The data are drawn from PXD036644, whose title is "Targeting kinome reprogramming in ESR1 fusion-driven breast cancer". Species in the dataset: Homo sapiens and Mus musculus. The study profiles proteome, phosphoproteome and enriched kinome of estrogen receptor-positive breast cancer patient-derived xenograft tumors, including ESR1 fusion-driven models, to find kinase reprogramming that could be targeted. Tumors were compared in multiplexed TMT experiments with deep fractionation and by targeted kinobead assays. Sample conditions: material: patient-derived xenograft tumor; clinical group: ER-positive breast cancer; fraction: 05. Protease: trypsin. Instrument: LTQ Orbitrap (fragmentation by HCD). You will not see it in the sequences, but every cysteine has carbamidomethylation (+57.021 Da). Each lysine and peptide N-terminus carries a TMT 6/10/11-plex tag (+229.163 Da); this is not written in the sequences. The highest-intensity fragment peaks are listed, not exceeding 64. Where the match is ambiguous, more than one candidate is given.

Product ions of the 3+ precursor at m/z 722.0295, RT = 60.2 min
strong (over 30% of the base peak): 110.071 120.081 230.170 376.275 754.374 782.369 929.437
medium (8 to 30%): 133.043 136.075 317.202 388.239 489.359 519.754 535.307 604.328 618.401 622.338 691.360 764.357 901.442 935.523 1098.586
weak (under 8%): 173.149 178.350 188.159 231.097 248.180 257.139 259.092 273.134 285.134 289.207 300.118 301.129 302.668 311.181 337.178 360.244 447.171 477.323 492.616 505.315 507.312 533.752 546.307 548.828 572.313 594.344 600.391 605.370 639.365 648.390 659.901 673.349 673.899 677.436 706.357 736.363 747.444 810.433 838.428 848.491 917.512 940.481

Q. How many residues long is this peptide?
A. 14 residues long.

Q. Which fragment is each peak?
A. y1 (376.275), y2 (489.359), y3 (618.401), y4 (747.444), y5 (848.491), y6 (935.523), y7 (1098.586), b1 (317.202), b2 (388.239), b3 (535.307), b4 (622.338), b5 (782.369), b6 (929.437), b7 2+ (533.752), y3-H2O (600.391), y6-H2O (917.512), b4-H2O (604.328), b5-H2O (764.357), a1 (289.207), a2 (360.244), a3 (507.312), a4 (594.344), a5 (754.374), a6 (901.442), int TE (231.097), int FH-CO (257.139), int EE (259.092), int HY-CO (273.134), int FH (285.134), int HY (301.129), int STEE (447.171), imm H (110.071), imm F (120.081), imm C(cam) (133.043), imm Y (136.075), whole tag (230.170)

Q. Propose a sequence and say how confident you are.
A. SAFSCFHYSTEEIK [near certain]

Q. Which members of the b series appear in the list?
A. b1, b2, b3, b4, b5, b6 and b7.

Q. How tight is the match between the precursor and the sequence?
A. m/z (calc) = 722.0310; error = -2.1 ppm.